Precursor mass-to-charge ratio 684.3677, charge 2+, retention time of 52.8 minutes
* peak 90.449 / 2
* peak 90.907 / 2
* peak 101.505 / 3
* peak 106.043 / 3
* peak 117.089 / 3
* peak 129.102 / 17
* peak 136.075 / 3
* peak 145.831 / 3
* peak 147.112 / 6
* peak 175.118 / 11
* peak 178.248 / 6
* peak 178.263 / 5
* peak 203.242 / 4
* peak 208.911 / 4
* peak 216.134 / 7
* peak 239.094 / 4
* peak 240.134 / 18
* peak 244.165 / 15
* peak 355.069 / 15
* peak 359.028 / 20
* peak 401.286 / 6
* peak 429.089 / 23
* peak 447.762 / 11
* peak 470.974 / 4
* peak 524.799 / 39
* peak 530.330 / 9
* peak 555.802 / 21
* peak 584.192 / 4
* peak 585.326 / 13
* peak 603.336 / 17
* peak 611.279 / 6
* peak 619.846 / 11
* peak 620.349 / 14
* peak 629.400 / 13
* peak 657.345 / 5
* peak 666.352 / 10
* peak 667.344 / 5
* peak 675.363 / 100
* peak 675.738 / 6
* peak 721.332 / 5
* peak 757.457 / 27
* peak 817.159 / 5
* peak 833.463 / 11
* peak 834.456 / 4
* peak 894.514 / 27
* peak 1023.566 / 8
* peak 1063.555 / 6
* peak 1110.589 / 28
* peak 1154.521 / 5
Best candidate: EKSEHQVELIR
Estimated confidence: 0.99
Also possible: nothing close
Modifications: none
Calculated monoisotopic mass: 1366.7205 Da
Cleavages seen: 9 of 10
Measured neutral mass: 1366.721 Da
Order not fixed by the main ion series: none
Matched peaks: 175.118 y1, 216.134 int. KS, 240.134 b2-H2O, 401.286 y3, 447.762 y7^2, 530.330 y4, 555.802 y9^2, 611.279 b5, 619.846 y10^2, 620.349 y10^2 iso1, 629.400 y5, 675.363 precursor-H2O^2, 721.332 b6-H2O, 757.457 y6, 894.514 y7, 1023.566 y8, 1110.589 y9

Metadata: Experimental condition: organism: Saccharomyces cerevisiae. Peptides were produced with trypsin as the protease. Fragmentation: HCD.